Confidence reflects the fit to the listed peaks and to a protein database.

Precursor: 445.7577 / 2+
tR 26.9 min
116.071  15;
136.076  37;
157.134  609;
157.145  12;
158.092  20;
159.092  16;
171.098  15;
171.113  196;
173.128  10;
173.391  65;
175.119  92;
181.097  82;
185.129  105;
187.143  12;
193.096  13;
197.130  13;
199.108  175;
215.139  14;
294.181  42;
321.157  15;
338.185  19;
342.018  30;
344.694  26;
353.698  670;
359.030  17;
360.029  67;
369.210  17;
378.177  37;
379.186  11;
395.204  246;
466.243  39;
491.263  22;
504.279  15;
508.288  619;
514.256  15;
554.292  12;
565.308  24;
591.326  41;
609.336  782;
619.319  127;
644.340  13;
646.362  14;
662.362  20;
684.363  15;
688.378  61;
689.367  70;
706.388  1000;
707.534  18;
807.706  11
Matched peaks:
175.119,y1+ +R
338.185,y2+ +Y
395.204,y3+ +G
508.288,y4+ +L
609.336,y5+ +T
706.388,y6+ +P
353.698,y6++
185.129,b2+ +AI
158.092,y1-NH3+
321.157,y2-NH3+
378.177,y3-NH3+
491.263,y4-NH3+
591.326,y5-H2O+
688.378,y6-H2O+
689.367,y6-NH3+
344.694,y6-H2O++
157.134,a2+
171.113,internal LG
181.097,internal PT-H2O
187.143,internal TL-CO
197.130,internal TL-H2O
199.108,internal PT
215.139,internal TL
369.210,internal PTLG
136.076,Imm-Y
Sequence: AIPTLGYR
Est. probability: 99%
Modifications: none; Elemental formula: C41H67N11O11; Theoretical neutral mass: 889.5022 Da; Mass error: -1.5 ppm; Explained intensity: 89%; Bonds covered: 6 of 7; Precursor neutral mass: 889.501 Da; Stretches of unproven order: A1-I2

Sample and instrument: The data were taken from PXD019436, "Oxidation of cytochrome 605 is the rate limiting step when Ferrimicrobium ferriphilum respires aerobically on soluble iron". The sample is from Ferrimicrobium acidiphilum DSM 19497. Cells lysed in 1% SDS with sonication, reduced with TCEP, alkylated with iodoacetamide, chloroform-methanol precipitated, trypsin digested, SepPak cleaned, basic reverse phase fractionated into 12 fractions; nano C18 LC on Orbitrap Fusion, DDA HCD. Experimental condition: run type: fraction series; strain: DSM 19497; material: cells; fraction: basic reverse phase fraction 10. The protease here was trypsin. Precursors were fragmented using HCD; instrument: Orbitrap Fusion.